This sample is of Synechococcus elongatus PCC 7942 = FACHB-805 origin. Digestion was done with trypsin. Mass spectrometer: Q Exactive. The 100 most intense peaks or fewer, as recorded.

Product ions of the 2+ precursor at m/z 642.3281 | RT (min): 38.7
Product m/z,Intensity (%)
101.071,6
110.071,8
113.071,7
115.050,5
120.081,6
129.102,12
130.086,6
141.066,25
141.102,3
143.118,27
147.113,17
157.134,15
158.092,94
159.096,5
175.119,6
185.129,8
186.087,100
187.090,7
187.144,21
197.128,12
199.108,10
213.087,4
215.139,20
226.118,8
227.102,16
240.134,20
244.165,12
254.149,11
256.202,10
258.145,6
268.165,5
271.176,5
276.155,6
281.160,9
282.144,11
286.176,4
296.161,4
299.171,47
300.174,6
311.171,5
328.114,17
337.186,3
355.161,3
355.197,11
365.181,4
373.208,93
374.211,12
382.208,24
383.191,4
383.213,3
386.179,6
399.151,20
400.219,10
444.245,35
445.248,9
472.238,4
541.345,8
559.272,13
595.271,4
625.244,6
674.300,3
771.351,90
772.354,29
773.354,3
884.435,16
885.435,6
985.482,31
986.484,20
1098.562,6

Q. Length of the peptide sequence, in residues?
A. 12 residues in total.

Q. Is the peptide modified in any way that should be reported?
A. Modifications to report: none.

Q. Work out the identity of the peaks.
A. y1 at 147.113, y2 at 276.155, y3 at 373.208, y4 at 444.245, y5 at 559.272, y6 at 674.300, y7 at 771.351, y7^2+ at 386.179, y8 at 884.435, y9 at 985.482, y10 at 1098.562, b2 at 186.087, b3 at 299.171, b4 at 400.219, y1-H2O at 129.102, y1-NH3 at 130.086, y2-H2O at 258.145, y3-H2O at 355.197, b3-H2O at 281.160, b3-NH3 at 282.144, b4-H2O at 382.208, b4-NH3 at 383.191, a2 at 158.092, a3 at 271.176, internal-AI-CO at 157.134, internal-AI at 185.129, internal-IT-CO at 187.144, internal-IT-H2O at 197.128, internal-PE-CO at 199.108, internal-PD at 213.087, internal-IT at 215.139, internal-PE at 227.102, internal-AIT-H2O at 268.165, internal-AIT at 286.176, internal-PDD at 328.114, internal-PDDA at 399.151, internal-PDDAPE at 625.244, a2 M+1 at 159.096, b2 M+1 at 187.090, b3 M+1 at 300.174, y3 M+1 at 374.211, b4-H2O M+1 at 383.213, y4 M+1 at 445.248, y7 M+1 at 772.354, y7 M+2 at 773.354, y8 M+1 at 885.435, y9 M+1 at 986.484

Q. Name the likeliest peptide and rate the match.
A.
- NAITLPDDAPEK: 0.99